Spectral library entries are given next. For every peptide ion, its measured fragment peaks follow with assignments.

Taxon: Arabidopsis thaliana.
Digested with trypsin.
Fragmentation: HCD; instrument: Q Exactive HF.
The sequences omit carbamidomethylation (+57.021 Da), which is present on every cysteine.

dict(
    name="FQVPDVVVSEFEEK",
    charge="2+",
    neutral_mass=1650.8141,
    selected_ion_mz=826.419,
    peaks=[
    (276.134, 1000, "b(2)"),
    (1277.627, 487, "y(11)"),
    (120.081, 266, "Imm-F"),
    (375.202, 192, "b(3)"),
    (165.102, 134),
    (259.109, 114, "b(2)-17"),
    (1376.687, 78, "b(12)"),
    (768.339, 75, "y(6)"),
    (867.410, 74, "y(7)"),
    (966.479, 64, "y(8)"),
    (301.975, 62),
    (183.149, 58),
    (211.145, 51),
    (1377.719, 47),
    (175.118, 46),
    (639.314, 46, "y(11)(2+)"),
    (411.222, 45, "int(VPDV)"),
    (312.155, 43, "int(VPD)"),
    (147.112, 40, "y(1)"),
    (248.139, 38, "a(2)"),
    (1065.546, 38, "y(9)"),
    (136.075, 37),
    (213.087, 36, "int(PD)"),
    (697.359, 35),
    (1093.430, 33),
    (1030.629, 31),
    (129.102, 30, "y(1)-18"),
    (510.291, 30, "int(PDVVV)"),
    (1057.623, 29),
    (228.134, 29, "int(QV)"),
    (201.123, 27),
    (1416.645, 26),
    (967.469, 25),
    (1059.632, 23),
    (141.953, 20),
    (688.847, 16, "y(12)(2+)"),
    (1091.421, 15),
    (927.517, 15),
    (1180.555, 14, "y(10)"),
    (261.159, 14),
    (709.334, 14),
    (681.307, 14, "y(5)"),
    (233.165, 13),
    (552.264, 13, "y(4)"),
    (1206.519, 13),
    (587.278, 13, "b(5)"),
    (110.072, 13),
    (173.128, 13),
    (301.932, 13),
    (251.121, 12),
    (907.362, 11),
    (159.092, 11),
    (844.415, 11),
    (1008.482, 11),
    (200.140, 11, "int(QV-28)"),
    (120.091, 11),
    (258.145, 10, "y(2)-18"),
    (169.132, 10),
    (708.826, 10),
    (185.128, 10),
    (946.536, 10),
    (330.180, 10),
    (142.064, 10),
    (171.112, 10)
]
)
Confidence: 0.90